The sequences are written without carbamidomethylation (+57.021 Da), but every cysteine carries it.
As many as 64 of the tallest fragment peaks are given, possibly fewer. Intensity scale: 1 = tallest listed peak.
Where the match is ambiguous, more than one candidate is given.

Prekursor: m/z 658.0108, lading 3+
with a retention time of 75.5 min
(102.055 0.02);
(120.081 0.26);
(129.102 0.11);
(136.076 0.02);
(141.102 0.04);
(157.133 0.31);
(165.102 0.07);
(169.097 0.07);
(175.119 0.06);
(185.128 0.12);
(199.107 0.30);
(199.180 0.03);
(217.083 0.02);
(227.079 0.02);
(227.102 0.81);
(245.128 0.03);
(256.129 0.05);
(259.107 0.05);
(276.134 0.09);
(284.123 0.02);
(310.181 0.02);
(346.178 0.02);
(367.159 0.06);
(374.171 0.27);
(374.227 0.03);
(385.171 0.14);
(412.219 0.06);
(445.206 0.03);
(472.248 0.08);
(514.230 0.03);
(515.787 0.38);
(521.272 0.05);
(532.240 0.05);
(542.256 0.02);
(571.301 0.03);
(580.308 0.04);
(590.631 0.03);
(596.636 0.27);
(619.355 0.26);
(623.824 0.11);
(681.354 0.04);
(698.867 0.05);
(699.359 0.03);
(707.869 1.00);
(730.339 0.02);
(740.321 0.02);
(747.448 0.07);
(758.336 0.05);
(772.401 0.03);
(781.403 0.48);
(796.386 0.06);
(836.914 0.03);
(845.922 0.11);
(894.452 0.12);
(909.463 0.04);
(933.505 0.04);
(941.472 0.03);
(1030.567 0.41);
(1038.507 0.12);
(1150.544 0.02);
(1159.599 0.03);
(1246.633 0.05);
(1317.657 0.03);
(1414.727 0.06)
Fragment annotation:
m/z 102.055: imm E
m/z 120.081: imm F
m/z 141.102: internal-PA-CO
m/z 157.133: a2
m/z 169.097: internal-PA
m/z 175.119: y1
m/z 185.128: b2
m/z 199.107: internal-PE-CO
m/z 217.083: internal-SE
m/z 227.102: internal-PE
m/z 245.128: internal-FP
m/z 256.129: internal-PAS
m/z 284.123: internal-EPG
m/z 310.181: y5 2+
m/z 374.171: internal-PEF
m/z 374.227: y6 2+
m/z 385.171: internal-PASE
m/z 412.219: internal-PGEK
m/z 445.206: internal-EFPA
m/z 515.787: y9 2+
m/z 542.256: internal-PEFPA
m/z 571.301: y10-H2O 2+
m/z 580.308: y10 2+
m/z 596.636: y16 3+
m/z 619.355: y5
m/z 623.824: y11 2+
m/z 698.867: y13-H2O 2+
m/z 699.359: y13-NH3 2+
m/z 707.869: y13 2+
m/z 747.448: y6
m/z 772.401: y14-H2O 2+
m/z 781.403: y14 2+
m/z 836.914: y15-H2O 2+
m/z 845.922: y15 2+
m/z 894.452: y16 2+
m/z 933.505: y8
m/z 1030.567: y9
m/z 1159.599: y10
m/z 1246.633: y11
m/z 1414.727: y13
Possible identities:
1. ALPEFPASEPGEKPVTFR 99%
Protein: MI domain-containing protein (AXG93_960s1220, A0A176VG49)
Protein positions: 310-327
Observed mass: 1971.011 Da

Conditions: The sample is from Marchantia polymorpha. Sample conditions: run type: fraction series; material: thallus with rhizoids; pooled conditions: Tak-1, Tak-2, Mpfer-1, Mpmri-1; extract: strong cation exchange fractionation; fraction: SCX fraction 8. Digest: trypsin. The mass spectrometer used was Q Exactive Plus, with HCD as the fragmentation method.